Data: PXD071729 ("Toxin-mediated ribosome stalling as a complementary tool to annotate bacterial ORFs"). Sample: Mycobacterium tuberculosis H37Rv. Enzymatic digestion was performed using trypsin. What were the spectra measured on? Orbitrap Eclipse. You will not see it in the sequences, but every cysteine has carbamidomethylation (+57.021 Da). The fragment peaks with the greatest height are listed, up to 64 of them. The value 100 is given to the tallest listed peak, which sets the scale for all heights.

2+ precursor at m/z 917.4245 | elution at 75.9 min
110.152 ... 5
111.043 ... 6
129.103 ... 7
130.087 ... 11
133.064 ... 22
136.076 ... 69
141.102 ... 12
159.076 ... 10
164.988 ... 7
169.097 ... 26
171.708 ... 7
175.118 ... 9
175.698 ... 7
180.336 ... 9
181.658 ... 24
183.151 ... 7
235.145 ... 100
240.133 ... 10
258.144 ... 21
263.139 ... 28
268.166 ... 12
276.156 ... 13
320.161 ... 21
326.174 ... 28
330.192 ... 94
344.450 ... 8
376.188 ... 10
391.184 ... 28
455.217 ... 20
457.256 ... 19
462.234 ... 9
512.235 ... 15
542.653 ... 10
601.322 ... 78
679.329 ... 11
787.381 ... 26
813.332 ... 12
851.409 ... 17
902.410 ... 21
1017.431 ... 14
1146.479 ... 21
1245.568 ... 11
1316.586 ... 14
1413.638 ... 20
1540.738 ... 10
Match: YVGTPAVEDDGEPIDEK
Posterior probability: 99%
Other candidates: none found
Modified residues: none
Chemical formula: C79H120N18O32
Intensity explained: 65%
Backbone bonds with an ion: 11 of 16
Protein: site-specific DNA-methyltransferase (adenine-specific) (hsdM, O33298)
Annotated peaks: 129.103 -> y1-H2O, 130.087 -> y1-NH3, 136.076 -> immonium Y, 141.102 -> int PA-CO, 159.076 -> int GT, 169.097 -> int PA, 235.145 -> a2, 258.144 -> y2-H2O, 263.139 -> b2, 268.166 -> int PAV, 276.156 -> y2, 320.161 -> b3, 326.174 -> int PID, 391.184 -> y3, 455.217 -> int EPID, 512.235 -> int PAVED, 601.322 -> y5, 787.381 -> y7, 902.410 -> y8, 1017.431 -> y9, 1146.479 -> y10, 1316.586 -> y12, 1413.638 -> y13